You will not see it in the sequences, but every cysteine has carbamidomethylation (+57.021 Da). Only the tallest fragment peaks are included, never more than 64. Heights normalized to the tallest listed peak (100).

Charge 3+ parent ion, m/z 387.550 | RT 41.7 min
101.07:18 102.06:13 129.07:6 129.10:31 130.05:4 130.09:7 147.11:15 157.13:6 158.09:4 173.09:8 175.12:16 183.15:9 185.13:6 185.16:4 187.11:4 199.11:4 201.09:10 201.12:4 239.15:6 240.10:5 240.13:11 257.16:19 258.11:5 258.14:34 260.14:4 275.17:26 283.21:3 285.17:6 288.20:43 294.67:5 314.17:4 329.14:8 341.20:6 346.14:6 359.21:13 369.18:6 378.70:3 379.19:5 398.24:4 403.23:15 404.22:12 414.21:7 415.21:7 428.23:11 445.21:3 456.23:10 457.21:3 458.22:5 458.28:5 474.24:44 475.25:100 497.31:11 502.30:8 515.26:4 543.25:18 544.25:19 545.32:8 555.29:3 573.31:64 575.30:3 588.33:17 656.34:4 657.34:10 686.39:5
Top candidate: KMVDVLAEQK (prob. 0.99)
PTMs: none
Elemental formula: C50H89N13O16S
Monoisotopic mass: 1159.6271 Da
Share of listed intensity explained: 64%
Bond coverage: 7 of 9
Assigned peaks: {"y_4": 475.25, "b_5": 573.31, "b_4": 474.24, "y_2-NH3": 258.14, "y_1-H2O": 129.10, "y_2": 275.17, "y_2-H2O": 257.16, "imm Q": 101.07, "y_5": 588.33, "y_1": 147.11, "b_3": 359.21, "imm E": 102.06, "int. AE": 201.09, "b_4-H2O": 456.23, "int. AE-CO": 173.09, "int. AEQ": 329.14, "y_1-NH3": 130.09, "int. LA": 185.13, "b_3-H2O": 341.20, "int. LA-CO": 157.13, "int. MVD": 346.14, "y_4-NH3": 458.22, "b_6": 686.39, "y_5(2+)": 294.67, "int. EQ-H2O": 240.10, "int. EQ": 258.11, "int. VDV": 314.17, "b_2": 260.14, "b_5-H2O": 555.29, "b_4-NH3": 457.21, "int. MVDV": 445.21}

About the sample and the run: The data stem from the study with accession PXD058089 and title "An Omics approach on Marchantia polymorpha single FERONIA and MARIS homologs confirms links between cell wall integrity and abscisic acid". Species: Marchantia polymorpha. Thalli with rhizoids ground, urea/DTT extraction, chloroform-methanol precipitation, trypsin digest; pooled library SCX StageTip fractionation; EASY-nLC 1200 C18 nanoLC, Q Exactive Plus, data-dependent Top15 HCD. Sample conditions: run type: fraction series; material: thallus with rhizoids; pooled conditions: Tak-1, Tak-2, Mpfer-1, Mpmri-1; extract: strong cation exchange fractionation; fraction: SCX fraction 8. The protease used was trypsin. Fragmentation by HCD; spectra measured on Q Exactive Plus.